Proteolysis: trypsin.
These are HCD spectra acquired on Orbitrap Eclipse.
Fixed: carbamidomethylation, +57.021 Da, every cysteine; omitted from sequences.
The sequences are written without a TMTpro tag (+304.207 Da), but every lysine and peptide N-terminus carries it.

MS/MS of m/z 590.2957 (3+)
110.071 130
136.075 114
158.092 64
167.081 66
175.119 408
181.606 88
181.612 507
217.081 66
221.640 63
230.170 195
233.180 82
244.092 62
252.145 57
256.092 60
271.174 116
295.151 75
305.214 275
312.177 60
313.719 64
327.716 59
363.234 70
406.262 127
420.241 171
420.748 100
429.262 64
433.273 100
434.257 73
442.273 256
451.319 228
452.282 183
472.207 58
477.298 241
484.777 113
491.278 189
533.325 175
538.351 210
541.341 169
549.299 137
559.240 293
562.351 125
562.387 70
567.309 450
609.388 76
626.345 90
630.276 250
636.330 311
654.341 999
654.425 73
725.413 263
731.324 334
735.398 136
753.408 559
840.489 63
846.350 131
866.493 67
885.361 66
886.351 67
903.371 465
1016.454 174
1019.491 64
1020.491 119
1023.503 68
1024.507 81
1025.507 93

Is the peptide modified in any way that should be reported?
Modifications to report: none.

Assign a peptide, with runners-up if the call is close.
- FDSVLGDTASCHR | good

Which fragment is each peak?
110.071 [H immonium], 158.092 [y1-NH3], 175.119 [y1], 217.081 [internal-DT], 295.151 [y2-NH3], 305.214 [whole tag], 312.177 [y2], 452.282 [b1], 472.207 [y3], 549.299 [b2-H2O], 559.240 [y4], 567.309 [b2], 626.345 [a3], 630.276 [y5], 636.330 [b3-H2O], 654.341 [b3], 725.413 [a4], 731.324 [y6], 735.398 [b4-H2O], 753.408 [b4], 846.350 [y7], 866.493 [b5], 885.361 [y8-H2O], 886.351 [y8-NH3], 903.371 [y8], 1016.454 [y9]